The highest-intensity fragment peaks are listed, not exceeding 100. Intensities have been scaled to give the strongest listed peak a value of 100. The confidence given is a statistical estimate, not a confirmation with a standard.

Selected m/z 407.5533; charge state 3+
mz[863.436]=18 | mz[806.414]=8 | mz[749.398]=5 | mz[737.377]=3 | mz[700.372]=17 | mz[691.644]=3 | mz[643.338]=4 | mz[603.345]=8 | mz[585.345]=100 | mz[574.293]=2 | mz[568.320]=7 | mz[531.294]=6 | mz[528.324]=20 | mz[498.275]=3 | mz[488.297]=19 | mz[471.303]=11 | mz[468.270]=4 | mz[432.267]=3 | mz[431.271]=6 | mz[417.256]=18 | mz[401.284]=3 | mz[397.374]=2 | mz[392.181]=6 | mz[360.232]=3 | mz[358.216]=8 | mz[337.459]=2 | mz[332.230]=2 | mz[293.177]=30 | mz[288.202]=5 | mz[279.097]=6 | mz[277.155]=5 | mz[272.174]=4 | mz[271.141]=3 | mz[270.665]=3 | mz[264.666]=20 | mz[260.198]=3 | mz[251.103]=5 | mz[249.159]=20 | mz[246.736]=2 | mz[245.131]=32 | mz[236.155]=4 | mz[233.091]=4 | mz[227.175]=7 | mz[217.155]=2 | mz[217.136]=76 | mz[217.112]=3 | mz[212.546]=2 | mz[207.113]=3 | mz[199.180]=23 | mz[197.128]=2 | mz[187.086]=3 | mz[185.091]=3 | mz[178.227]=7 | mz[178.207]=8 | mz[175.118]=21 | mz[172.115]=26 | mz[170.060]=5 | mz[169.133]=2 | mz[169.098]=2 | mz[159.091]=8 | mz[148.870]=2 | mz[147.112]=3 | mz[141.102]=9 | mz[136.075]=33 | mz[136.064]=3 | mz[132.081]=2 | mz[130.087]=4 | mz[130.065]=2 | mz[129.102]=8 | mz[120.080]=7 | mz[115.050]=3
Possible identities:
* MLIYDPAK(gg)R (high, 99%)
Modified residues: a diglycine remnant of ubiquitin on K8; Calculated monoisotopic mass: 1219.6383 Da; Source protein: Cyclin-dependent kinase 1 (CDK1, P06493); Species: Homo sapiens; Order not fixed by the main ion series: M1-L2
Annotated peaks:
  175.118 y1 +R
  417.256 y2 +K(gg)
  488.297 y3 +A
  585.345 y4 +P
  293.177 y4 2+
  700.372 y5 +D
  863.436 y6 +Y
  245.131 b2 +ML
  358.216 b3 +I
  568.320 y4-NH3
  217.136 a2
  141.102 int(PA-CO)
  169.098 int(PA)
  199.180 int(LI-CO)
  227.175 int(LI)
  249.159 int(IY-CO)
  251.103 int(YD-CO)
  277.155 int(IY)
  279.097 int(YD)
  392.181 int(IYD)
  136.075 immonium Y

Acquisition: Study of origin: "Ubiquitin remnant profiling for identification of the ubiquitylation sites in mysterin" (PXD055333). The sample under study is from Homo sapiens. Recorded for this sample: strain: HEK293T; material: cells; genotype: mysterin ATPase mutant (K2426A/K2775A) overexpression; extract: K-ε-GG ubiquitin remnant peptide enrichment. The peptides come from proteins digested with trypsin. The instrument in this experiment was Orbitrap Fusion Lumos; ions were fragmented by HCD.